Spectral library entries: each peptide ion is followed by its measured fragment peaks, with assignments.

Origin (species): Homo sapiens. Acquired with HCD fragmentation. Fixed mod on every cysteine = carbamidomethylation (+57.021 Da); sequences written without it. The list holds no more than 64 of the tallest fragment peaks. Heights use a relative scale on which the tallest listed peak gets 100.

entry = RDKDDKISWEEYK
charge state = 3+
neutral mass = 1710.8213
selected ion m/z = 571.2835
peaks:
Mz:841.375 rel:100 ion:y6
Mz:436.237 rel:68 ion:b7++
Mz:379.694 rel:66 ion:b6++
Mz:129.103 rel:55 ion:y1-H2O
Mz:515.259 rel:52 ion:b4
Mz:310.177 rel:49 ion:y2
Mz:630.286 rel:38 ion:b5
Mz:427.232 rel:36 ion:b7-H2O++
Mz:954.458 rel:36 ion:y7
Mz:701.837 rel:32 ion:b11++
Mz:422.240 rel:30
Mz:754.345 rel:23 ion:y5
Mz:758.383 rel:21 ion:b6
Mz:599.295 rel:21 ion:y9++
Mz:147.113 rel:19 ion:y1
Mz:565.613 rel:17 ion:precursor-NH3+++
Mz:136.076 rel:16 ion:immonium Y
Mz:565.280 rel:14 ion:precursor-H2O+++
Mz:479.754 rel:13 ion:b8++
Mz:130.087 rel:12 ion:y1-NH3
Mz:568.263 rel:11 ion:y4
Mz:783.364 rel:10 ion:b12++
Mz:274.119 rel:10 ion:int. SW
Mz:421.211 rel:9 ion:y3-H2O
Mz:226.119 rel:9
Mz:439.221 rel:9 ion:y3
Mz:533.274 rel:9
Mz:637.312 rel:9 ion:b10++
Mz:532.202 rel:9 ion:int. SWEE
Mz:734.861 rel:8
Mz:244.129 rel:8 ion:int. DK
Mz:370.688 rel:8 ion:b6-H2O++
Mz:542.282 rel:8 ion:y8++ M+1
Mz:159.092 rel:8 ion:immonium W
Mz:541.778 rel:8 ion:y8++
Mz:272.136 rel:8 ion:b2
Mz:413.724 rel:8
Mz:403.162 rel:7 ion:int. SWE
Mz:315.648 rel:7 ion:b5++
Mz:693.329 rel:7 ion:b11-NH3++
Mz:724.362 rel:7
Mz:246.124 rel:7 ion:int. SW-CO
Mz:175.119 rel:7
Mz:997.478 rel:6
Mz:775.392 rel:6
Mz:687.839 rel:6
Mz:769.370 rel:6 ion:y12-H2O++
Mz:647.318 rel:6
Mz:613.264 rel:6 ion:b5-NH3
Mz:259.093 rel:6 ion:int. EE
Mz:292.166 rel:5 ion:y2-H2O
Mz:267.110 rel:5
Mz:456.199 rel:5
Mz:559.288 rel:5
Mz:110.072 rel:5
Mz:595.325 rel:4
Mz:628.802 rel:4 ion:b10-NH3++
Mz:792.374 rel:4
Mz:678.832 rel:4
Mz:692.830 rel:4 ion:b11-H2O++
Mz:871.460 rel:4 ion:b7
Mz:612.277 rel:4 ion:b5-H2O
Mz:371.185 rel:4 ion:b6-NH3++
Mz:400.231 rel:4 ion:b3
$$$$
Estimated probability: 99%